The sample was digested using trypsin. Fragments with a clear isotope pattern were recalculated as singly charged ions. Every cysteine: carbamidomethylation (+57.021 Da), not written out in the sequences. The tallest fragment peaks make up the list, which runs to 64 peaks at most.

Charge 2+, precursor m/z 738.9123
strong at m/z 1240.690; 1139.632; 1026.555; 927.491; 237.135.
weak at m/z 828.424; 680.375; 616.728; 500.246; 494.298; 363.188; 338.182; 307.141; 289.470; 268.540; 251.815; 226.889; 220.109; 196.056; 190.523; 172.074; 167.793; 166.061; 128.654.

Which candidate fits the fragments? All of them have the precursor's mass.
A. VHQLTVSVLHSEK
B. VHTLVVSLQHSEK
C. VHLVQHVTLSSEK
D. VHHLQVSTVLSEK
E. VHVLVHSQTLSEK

B. The b and y ions that match come to 4 for A, 9 for B, 3 for C, 3 for D and 3 for E.

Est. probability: 0.99
Identified fragments:
| m/z | ion |
|---|---|
| 1240.690 | y11 |
| 237.135 | b2 |
| 927.491 | y8 |
| 1026.555 | y9 |
| 1139.632 | y10 |
| 338.182 | b3 |
| 828.424 | y7 |
| 500.246 | y4 |
| 680.375 | y12-H2O^2 |
| 363.188 | y3 |